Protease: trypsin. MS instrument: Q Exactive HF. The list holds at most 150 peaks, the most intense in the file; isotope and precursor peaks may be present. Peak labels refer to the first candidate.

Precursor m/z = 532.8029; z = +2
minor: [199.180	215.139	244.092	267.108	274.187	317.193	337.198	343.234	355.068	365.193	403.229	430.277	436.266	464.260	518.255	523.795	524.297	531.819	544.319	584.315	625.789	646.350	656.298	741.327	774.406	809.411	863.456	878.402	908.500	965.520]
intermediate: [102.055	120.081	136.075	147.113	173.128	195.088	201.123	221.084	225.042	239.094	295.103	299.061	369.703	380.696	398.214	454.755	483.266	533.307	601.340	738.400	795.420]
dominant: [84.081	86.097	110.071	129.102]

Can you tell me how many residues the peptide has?
It contains 11 residues.

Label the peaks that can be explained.
317.19 (y3) | 430.28 (y4) | 544.32 (y5) | 601.34 (y6) | 738.40 (y7) | 369.70 (y7^2) | 795.42 (y8) | 398.21 (y8^2) | 908.50 (y9) | 454.76 (y9^2) | 965.52 (y10) | 483.27 (y10^2) | 464.26 (b5) | 584.32 (y6-NH3) | 129.10 (a2) | 436.27 (a5) | 523.80 (precursor-H2O^2) | 195.09 (int. GH) | 365.19 (int. GIGH) | 86.10 (imm(L/I)) | 110.07 (imm(H)) | 524.30 (precursor-H2O^2+i)

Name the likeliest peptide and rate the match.
VGIGHGNLAAR (confidence 99%)

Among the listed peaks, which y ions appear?
y3, y4, y5, y6, y7, y8, y9 and y10.

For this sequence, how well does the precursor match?
The m/z should be 532.8016 in theory, so the error is +2.4 ppm.

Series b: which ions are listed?
b5.

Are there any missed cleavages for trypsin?
No site was missed.